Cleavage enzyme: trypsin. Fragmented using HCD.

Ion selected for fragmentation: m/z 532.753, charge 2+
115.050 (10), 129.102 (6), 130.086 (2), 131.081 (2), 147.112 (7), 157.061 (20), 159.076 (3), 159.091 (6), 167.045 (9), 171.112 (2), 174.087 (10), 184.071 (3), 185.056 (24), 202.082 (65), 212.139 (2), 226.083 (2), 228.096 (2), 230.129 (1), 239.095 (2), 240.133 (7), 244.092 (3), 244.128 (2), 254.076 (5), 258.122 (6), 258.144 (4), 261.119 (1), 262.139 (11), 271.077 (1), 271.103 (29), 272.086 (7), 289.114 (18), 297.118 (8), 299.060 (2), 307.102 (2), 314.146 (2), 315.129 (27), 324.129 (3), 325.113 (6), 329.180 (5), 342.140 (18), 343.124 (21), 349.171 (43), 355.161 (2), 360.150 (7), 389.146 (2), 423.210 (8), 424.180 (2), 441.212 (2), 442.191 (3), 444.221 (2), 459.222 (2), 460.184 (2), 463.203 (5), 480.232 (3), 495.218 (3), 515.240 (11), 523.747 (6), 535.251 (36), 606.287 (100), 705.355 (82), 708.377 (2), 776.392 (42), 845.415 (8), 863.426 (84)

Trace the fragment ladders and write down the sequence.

The precursor sits at m/z 532.753 with charge 2+, so the neutral mass is 1063.491 Da.

Start at 19.018 (water plus a proton) and follow the y series from the C-terminus:
y1 147.112: +128.094 = K
y2 262.139: +115.027 = perhaps D
y3 349.171: +87.032 = S
y4 535.251: +186.080 = W
y5 606.287: +71.036 = A
y6 705.355: +99.068 = V
y7 776.392: +71.037 = A
y8 863.426: +87.034 = S
The gap from the last y ion to the whole peptide (MH+) is 201.07, which corresponds to possibly N + S

b ladder (N-terminus first), start = proton (1.007):
b2 202.082: +201.075 = possibly N + S
b3 289.114: +87.032 = S
b4 360.150: +71.036 = A
b5 459.222: +99.072 = V

Putting the steps together: [201.075 Da]SAVAWS[115.027 Da]K. This is not a full sequence.

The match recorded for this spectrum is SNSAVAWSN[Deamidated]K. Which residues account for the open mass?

201.075 Da is SN, whose residues add up to 201.075.
115.027 Da is N[Deamidated], whose residues add up to 115.027.
The whole peptide comes to 1063.493 Da, against 1063.491 measured.

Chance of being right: 0.99
Labelled peaks: y1-H2O at 129.102 | y1-NH3 at 130.086 | int SA-CO at 131.081 | y1 at 147.112 | int SA at 159.076 | imm W at 159.091 | int AV at 171.112 | a2 at 174.087 | b2-H2O at 184.071 | b2-NH3 at 185.056 | b2 at 202.082 | int AW-CO at 230.129 | int SAV-H2O at 240.133 | y2-H2O at 244.128 | int AW at 258.122 | int SAV at 258.144 | a3 at 261.119 | y2 at 262.139 | b3-H2O at 271.103 | b3-NH3 at 272.086 | b3 at 289.114 | int SAVA at 329.180 | b4-H2O at 342.140 | b4-NH3 at 343.124 | y3 at 349.171 | b4 at 360.150 | int WSN[Deamidated] at 389.146 | y8-H2O++ at 423.210 | b5-H2O at 441.212 | b5-NH3 at 442.191 | int VAWS at 444.221 | b5 at 459.222 | int AWSN[Deamidated] at 460.184 | y9-H2O++ at 480.232 | parent-H2O++ at 523.747 | y4 at 535.251 | y5 at 606.287 | y6 at 705.355 | y7 at 776.392 | y8-H2O at 845.415 | y8 at 863.426